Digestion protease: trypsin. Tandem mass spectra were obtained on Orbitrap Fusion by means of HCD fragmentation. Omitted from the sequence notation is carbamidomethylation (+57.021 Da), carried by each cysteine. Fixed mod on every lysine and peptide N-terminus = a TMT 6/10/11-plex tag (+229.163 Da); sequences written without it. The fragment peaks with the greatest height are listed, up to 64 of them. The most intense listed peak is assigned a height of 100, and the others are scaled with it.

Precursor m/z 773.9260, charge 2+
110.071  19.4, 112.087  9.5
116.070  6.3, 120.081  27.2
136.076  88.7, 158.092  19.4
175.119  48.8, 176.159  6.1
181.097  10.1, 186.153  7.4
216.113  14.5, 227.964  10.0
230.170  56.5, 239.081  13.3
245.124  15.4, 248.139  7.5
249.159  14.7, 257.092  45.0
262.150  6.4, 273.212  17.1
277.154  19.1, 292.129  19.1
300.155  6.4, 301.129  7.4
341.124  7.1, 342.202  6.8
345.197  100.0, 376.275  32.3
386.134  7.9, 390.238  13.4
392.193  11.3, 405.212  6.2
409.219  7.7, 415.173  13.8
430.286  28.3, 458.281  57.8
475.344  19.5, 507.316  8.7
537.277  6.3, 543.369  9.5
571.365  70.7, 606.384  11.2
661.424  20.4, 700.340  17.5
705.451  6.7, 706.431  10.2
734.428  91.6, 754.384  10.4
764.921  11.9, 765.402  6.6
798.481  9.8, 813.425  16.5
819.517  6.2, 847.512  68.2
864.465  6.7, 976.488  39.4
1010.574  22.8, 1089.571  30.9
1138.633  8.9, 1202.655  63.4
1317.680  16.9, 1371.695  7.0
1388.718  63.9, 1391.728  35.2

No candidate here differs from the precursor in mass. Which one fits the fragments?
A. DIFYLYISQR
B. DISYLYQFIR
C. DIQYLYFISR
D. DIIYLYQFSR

Select D (DIIYLYQFSR). Matched b and y ions per candidate: 5 for A, 5 for B, 6 for C and 16 for D.

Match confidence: 99%
Ions assigned: 345.20 b(1)+, 734.43 b(4)+, 136.08 Y immonium, 571.37 b(3)+, 847.51 b(5)+, 1202.66 y(9)+, 458.28 b(2)+, 230.17 tag ion, 175.12 y(1)+, 976.49 y(7)+, 1089.57 y(8)+, 430.29 a(2)+, 120.08 F immonium, 1010.57 b(6)+, 158.09 y(1)-NH3+, 277.15 internal IY, 292.13 internal YQ, 700.34 y(5)+, 813.43 y(6)+, 245.12 y(2)-NH3+, 249.16 internal IY-CO, 390.24 internal IIY, 764.92 p-H2O++, 392.19 y(3)-NH3+, 706.43 a(4)+, 543.37 a(3)+, 112.09 R-NH3 immonium, 1138.63 b(7)+, 409.22 y(3)+, 262.15 y(2)+, 537.28 y(4)+, 819.52 a(5)+, 405.21 internal LYQ